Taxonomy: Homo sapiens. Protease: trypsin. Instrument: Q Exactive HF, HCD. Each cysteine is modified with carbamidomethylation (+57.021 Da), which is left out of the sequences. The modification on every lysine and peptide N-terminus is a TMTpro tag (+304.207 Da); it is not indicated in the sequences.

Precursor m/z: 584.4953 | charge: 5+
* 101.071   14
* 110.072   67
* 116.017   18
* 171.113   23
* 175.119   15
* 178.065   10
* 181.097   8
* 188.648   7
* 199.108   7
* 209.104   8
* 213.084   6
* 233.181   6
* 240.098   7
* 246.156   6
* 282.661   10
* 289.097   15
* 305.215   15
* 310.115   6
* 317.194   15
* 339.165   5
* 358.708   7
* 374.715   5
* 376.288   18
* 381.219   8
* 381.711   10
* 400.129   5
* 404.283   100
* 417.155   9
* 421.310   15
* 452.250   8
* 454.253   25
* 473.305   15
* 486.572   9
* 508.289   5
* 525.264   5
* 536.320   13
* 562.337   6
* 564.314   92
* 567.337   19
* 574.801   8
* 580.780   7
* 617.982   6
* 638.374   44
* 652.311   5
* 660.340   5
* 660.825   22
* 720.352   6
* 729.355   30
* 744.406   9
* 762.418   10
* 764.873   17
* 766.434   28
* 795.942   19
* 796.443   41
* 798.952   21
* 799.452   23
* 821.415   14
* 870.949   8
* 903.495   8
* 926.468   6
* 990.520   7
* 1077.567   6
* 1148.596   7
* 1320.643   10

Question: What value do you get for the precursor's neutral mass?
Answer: Subtract 1.00728 from the m/z and multiply the result by 5: 2917.440 Da.

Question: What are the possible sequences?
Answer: VCPTCQQVLAHGDASSHQALHAAR
Probability correct: 99%

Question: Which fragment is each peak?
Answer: 101.071 [imm(Q)], 110.072 [imm(H)], 171.113 [int. PT-CO], 175.119 [y1], 181.097 [int. PT-H2O], 199.108 [int. PT], 209.104 [int. AH], 246.156 [y2], 289.097 [int. CQ], 305.215 [cleaved tag], 310.115 [int. HGD], 317.194 [y3], 376.288 [a1], 404.283 [b1], 417.155 [int. CQQ], 452.250 [y8++], 454.253 [y4], 486.572 [y14+++], 536.320 [a2], 564.314 [b2], 567.337 [y5], 574.801 [y11++], 638.374 [y6], 652.311 [y13-NH3++], 660.825 [y13++], 720.352 [y14-H2O++], 729.355 [y14++], 744.406 [b4-H2O], 762.418 [b4], 764.873 [y15++], 766.434 [y7], 821.415 [y16++], 870.949 [y17++], 903.495 [y8], 926.468 [y18-NH3++], 990.520 [y9], 1148.596 [y11], 1320.643 [y13]